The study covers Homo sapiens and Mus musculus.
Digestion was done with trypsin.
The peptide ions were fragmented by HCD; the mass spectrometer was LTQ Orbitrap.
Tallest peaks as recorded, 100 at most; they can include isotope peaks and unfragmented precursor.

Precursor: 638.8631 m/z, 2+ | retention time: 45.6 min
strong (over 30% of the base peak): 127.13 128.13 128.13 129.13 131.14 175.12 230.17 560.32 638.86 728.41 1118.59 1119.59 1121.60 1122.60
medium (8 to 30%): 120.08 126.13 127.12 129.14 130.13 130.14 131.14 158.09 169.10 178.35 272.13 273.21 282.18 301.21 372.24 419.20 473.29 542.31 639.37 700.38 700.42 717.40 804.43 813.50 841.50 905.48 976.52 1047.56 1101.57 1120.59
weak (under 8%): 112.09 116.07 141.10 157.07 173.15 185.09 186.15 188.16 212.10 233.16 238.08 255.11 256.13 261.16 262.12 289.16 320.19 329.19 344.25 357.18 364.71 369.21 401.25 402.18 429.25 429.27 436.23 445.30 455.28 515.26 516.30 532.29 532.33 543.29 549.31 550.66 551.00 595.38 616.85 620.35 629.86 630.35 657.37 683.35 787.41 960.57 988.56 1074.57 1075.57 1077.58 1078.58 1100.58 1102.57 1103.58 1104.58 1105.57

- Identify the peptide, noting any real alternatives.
  [TMT6plex]-AATSPALFNR
How sure: confident

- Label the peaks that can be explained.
  112.09 Imm-R-NH3 | 120.08 Imm-F | 126.13 tag reporter | 127.12 tag reporter | 127.13 tag reporter | 128.13 tag reporter | 128.13 tag reporter | 129.13 tag reporter | 129.14 tag reporter | 130.13 tag reporter | 130.14 tag reporter | 131.14 tag reporter | 131.14 tag reporter | 141.10 internal PA-CO | 158.09 y1-NH3+ | 169.10 internal PA | 175.12 y1+ | 185.09 internal SP | 230.17 whole tag | 233.16 internal LF-CO | 256.13 internal SPA | 261.16 internal LF | 262.12 internal FN | 272.13 y2-NH3+ | 273.21 a1+ | 282.18 internal PAL | 289.16 y2+ | 301.21 b1+ | 344.25 a2+ | 357.18 internal ATSP | 369.21 internal SPAL | 372.24 b2+ | 419.20 y3-NH3+ | 429.25 internal PALF | 436.23 y3+ | 445.30 a3+ | 455.28 b3-H2O+ | 473.29 b3+ | 532.29 y4-NH3+ | 532.33 a4+ | 542.31 b4-H2O+ | 543.29 internal PALFN | 549.31 y4+ | 560.32 b4+ | 620.35 y5+ | 629.86 p-H2O++ | 630.35 p-NH3++ | 638.86 p++ | 639.37 p++ isotope | 657.37 b5+ | 700.38 y6-NH3+ | 700.42 a6+ | 717.40 y6+ | 728.41 b6+ | 787.41 y7-NH3+ | 804.43 y7+ | 813.50 a7+ | 841.50 b7+ | 905.48 y8+ | 960.57 a8+ | 976.52 y9+ | 988.56 b8+

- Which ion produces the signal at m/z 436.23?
  It is y3+ at m/z 436.23: the last 3 residues (FNR), charge 1+.

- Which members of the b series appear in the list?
  b1, b2, b3, b4, b5, b6, b7 and b8.